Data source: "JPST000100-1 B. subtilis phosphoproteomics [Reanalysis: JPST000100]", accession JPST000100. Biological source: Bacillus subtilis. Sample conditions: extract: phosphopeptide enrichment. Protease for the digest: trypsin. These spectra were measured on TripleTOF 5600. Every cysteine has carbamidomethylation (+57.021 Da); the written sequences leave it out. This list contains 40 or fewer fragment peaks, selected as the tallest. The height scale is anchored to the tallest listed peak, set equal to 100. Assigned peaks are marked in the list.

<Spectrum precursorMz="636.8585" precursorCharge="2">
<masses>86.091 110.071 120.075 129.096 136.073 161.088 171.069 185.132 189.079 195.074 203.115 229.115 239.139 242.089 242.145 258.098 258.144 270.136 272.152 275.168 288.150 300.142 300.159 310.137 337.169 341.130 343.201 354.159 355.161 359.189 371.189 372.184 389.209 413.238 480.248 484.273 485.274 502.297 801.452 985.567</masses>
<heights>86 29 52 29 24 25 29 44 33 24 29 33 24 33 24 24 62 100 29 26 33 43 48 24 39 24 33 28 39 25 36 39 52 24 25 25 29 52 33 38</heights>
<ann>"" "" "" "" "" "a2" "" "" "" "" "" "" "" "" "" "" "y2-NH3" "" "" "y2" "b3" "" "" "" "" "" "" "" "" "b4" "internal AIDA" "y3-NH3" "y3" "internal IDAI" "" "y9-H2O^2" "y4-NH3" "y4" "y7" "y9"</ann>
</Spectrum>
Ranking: {"TSVAIDAILNQK": "99%"}
Calculated monoisotopic mass: 1271.7085 Da | Precursor error: -4.8 ppm | Share of listed intensity explained: 35% | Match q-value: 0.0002 | Source protein: ATP synthase subunit alpha (atpA, P37808) | Residues whose order the peaks leave open: T1-V3, D6-I8, Q11-K12